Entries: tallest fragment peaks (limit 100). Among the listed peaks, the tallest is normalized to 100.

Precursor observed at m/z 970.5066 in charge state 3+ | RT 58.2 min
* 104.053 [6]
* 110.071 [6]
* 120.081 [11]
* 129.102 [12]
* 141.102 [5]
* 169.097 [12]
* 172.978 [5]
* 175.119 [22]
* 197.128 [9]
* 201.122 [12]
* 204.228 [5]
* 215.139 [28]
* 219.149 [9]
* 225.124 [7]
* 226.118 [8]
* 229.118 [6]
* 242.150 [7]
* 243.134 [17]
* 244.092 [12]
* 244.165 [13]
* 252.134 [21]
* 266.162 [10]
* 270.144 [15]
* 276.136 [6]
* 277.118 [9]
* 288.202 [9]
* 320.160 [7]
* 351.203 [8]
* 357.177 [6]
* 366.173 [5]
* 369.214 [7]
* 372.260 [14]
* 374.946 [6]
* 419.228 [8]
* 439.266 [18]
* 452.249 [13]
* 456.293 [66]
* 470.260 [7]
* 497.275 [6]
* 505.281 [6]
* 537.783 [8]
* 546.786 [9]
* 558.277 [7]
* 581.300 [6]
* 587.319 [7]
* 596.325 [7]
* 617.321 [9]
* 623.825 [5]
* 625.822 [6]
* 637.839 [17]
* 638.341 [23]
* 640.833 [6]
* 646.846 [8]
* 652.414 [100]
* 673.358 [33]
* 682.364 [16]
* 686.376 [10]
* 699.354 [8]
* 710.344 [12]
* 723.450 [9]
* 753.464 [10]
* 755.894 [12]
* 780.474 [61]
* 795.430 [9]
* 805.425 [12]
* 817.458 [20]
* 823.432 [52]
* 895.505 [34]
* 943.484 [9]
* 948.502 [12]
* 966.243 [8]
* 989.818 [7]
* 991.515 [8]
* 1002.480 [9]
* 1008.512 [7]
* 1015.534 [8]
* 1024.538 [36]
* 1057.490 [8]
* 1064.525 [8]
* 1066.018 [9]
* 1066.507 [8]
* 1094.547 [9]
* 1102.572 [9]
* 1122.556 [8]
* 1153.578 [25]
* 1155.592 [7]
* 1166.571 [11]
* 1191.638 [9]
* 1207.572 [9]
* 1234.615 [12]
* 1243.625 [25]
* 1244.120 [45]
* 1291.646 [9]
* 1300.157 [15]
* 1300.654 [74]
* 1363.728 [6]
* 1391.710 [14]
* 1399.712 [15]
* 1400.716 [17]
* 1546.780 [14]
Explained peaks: 175.12: y1 +R; 288.20: y2 +L; 456.29: y4 +PA; 652.41: y6 +PV; 723.45: y7 +A; 780.47: y8 +G; 895.51: y9 +D; 1024.54: y10 +E; 1153.58: y11 +E; 1300.65: y12 +F; 1399.71: y13 +V; 1546.78: y14 +F; 266.16: b2 +HK; 581.30: b5 +SEV; 710.34: b6 +E; 823.43: b7 +I; 991.52: b9 +PA; 546.79: b10++ +T; 1191.64: b11 +V; 596.33: b11++; 646.85: b12++ +T; 1363.73: b13 +A; 682.36: b13++; 755.89: b14++ +F; 805.43: b15++ +V; 943.48: b17++ +FE; 439.27: y4-NH3; 537.78: b10-H2O++; 587.32: b11-H2O++; 637.84: b12-H2O++; 638.34: b12-NH3++; 673.36: b13-H2O++; 795.43: a7; 141.10: int PA-CO; 169.10: int PA; 197.13: int PV; 201.12: int TV; 226.12: int GAP; 229.12: int EV; 244.09: int DGA; 252.13: int PAT-H2O; 270.14: int PAT; 277.12: int FE; 320.16: int TAF; 369.21: int PATV; 419.23: int VTAF; 470.26: int PATVT; 110.07: imm H; 120.08: imm F; 1400.72: y13 M+1
Proposed peptide: HKSEVEIPATVTAFVFEEDGAPVPALR
Reliability: confident, 99%
Molecular formula: C132H205N33O41 | Bonds covered: 20 of 26 | From protein: Beta-adducin (ADD2, P35612) | Protein positions: 394-420 | Order not shown by the fragments: H1-K2, S3-V5, P8-A9, P22-V23, P24-A25
Further peaks fit a co-eluting peptide: EIIQDVTLHDLDVANARPQGGQDILSMMGQLM[Oxidation]KPK (4+, m/z 970.24): 243.13: b2; 244.17: y2; 372.26: y3; 817.46: y7; 948.50: y8; 1166.57: y10

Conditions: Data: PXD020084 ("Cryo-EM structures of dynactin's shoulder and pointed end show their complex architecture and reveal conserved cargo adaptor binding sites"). The sample is from Homo sapiens. The sample: run type: fraction series; material: purified dynactin complex from brain; treatment: BS3 crosslinking; dose: 1.5 mM BS3; time: 2 hours crosslinking at 4 °C; extract: peptide size exclusion crosslink enrichment; fraction: SEC fraction 9. Enzymatic digestion was performed using trypsin. Instrument for these spectra: Orbitrap Fusion Lumos.